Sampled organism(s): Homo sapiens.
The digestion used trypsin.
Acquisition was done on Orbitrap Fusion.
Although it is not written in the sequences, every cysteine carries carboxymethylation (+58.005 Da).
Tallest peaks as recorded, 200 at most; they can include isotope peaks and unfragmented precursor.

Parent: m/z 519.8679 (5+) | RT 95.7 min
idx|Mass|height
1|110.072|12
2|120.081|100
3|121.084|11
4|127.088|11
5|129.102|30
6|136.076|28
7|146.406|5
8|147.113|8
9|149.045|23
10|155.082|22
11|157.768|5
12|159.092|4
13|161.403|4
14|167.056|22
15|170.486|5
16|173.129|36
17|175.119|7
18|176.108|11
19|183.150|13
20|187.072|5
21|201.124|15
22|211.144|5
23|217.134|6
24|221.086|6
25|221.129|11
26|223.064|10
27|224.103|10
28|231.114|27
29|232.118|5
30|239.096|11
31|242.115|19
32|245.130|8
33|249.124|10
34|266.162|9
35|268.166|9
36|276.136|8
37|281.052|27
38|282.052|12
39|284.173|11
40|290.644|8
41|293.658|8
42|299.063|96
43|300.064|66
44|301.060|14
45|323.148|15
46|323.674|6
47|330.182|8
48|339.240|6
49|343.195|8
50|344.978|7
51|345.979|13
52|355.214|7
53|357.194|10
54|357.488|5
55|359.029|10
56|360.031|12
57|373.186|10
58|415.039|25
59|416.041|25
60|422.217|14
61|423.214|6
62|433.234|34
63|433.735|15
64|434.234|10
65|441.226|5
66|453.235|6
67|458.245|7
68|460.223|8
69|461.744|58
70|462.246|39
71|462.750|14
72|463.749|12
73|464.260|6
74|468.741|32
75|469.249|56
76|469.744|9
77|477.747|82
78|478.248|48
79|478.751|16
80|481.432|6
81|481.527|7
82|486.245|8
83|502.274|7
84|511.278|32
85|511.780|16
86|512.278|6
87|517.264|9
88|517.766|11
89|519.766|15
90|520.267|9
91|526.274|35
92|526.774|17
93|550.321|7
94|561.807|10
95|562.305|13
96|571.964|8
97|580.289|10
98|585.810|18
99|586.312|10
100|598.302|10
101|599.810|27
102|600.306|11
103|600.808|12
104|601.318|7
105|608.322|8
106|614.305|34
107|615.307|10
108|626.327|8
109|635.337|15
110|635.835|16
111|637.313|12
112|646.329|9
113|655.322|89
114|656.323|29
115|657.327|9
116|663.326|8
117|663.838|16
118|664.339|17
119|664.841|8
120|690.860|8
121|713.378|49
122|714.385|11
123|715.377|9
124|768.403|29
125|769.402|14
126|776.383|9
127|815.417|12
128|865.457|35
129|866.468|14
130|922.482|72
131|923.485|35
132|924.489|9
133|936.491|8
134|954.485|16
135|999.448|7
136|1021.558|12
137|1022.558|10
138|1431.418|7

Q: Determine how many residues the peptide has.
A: Number of residues: 25.

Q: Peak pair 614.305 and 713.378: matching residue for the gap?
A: Spacing 99.073 -> valine (V), residue mass 99.068.

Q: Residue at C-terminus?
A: Residue: lysine (K).

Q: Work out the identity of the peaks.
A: 120.08 = F immonium, 655.32 = y_7, 477.75 = b_9++, 922.48 = y_10, 461.74 = y_10++, 469.25 = y_5, 713.38 = b_6, 478.25 = b_9++ iso1, 462.25 = QHVP internal, 173.13 = TV-CO internal, 923.49 = y_10 iso1, 526.27 = b_10++, 865.46 = y_9, 614.31 = b_5, 433.23 = y_9++, 468.74 = b_9-H2O++, 511.28 = y_11++, 129.10 = y_1-H2O, 656.32 = y_7 iso1, 768.40 = y_8, 136.08 = Y immonium, 599.81 = b_11++, 231.11 = FT-H2O internal, 155.08 = PG internal, 242.12 = PGS internal, 526.77 = b_10++ iso1, 664.34 = b_12++ iso1, 635.84 = y_13++ iso1, 478.75 = b_9++ iso2, 511.78 = y_11++ iso1, 663.84 = b_12++, 954.49 = b_9, 433.74 = y_9++ iso1, 635.34 = y_13++, 201.12 = TV internal, 323.15 = GQH internal, 769.40 = y_8 iso1, 422.22 = GQHV internal, 183.15 = PL-CO internal, 562.31 = y_12++ iso1, 1021.56 = y_11, 637.31 = y_7-H2O, 110.07 = H immonium, 714.39 = b_6 iso1, 221.13 = FT-CO internal, 121.08 = F immonium iso1, 127.09 = PG-CO internal, 284.17 = y_2, 517.77 = b_10-NH3++, 598.30 = y_6, 580.29 = y_6-H2O, 434.23 = y_9++ iso2, 586.31 = a_5, 357.19 = b_6++, 224.10 = PGS-H2O internal, 249.12 = FT internal, 1022.56 = y_11 iso1, 615.31 = b_5 iso1, 561.81 = y_12++, 266.16 = y_2-H2O, 924.49 = y_10 iso2, 268.17 = GPL internal, 517.26 = b_10-H2O++, 657.33 = y_7 iso2, 460.22 = b_4-NH3, 290.64 = y_6-H2O++, 664.84 = b_12++ iso2, 276.14 = FQ internal, 147.11 = y_1, 690.86 = y_14-NH3++, 245.13 = PF internal, 626.33 = y_13-H2O++, 936.49 = b_9-H2O, 355.21 = y_3, 502.27 = y_11-H2O++, 512.28 = y_11++ iso2, 217.13 = PF-CO internal, 453.24 = y_10-NH3++, 232.12 = FT-H2O internal iso1, 187.07 = GE internal, 211.14 = PL internal

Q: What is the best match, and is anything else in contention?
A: YKGQHVPGSPFQFTVGPLGEGGAHK [99%]

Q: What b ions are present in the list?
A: b5, b6, b9, b10, b11 and b12.

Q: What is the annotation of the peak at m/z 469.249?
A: Ion: y_5. m/z: 469.249. Corresponds to the last 5 residues (GGAHK), charge 1+.

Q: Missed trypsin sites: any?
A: The enzyme failed to cut after K2, giving a count of 1.

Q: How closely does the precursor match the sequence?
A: By calculation the m/z is 519.8679, which means an error of 0.0 ppm.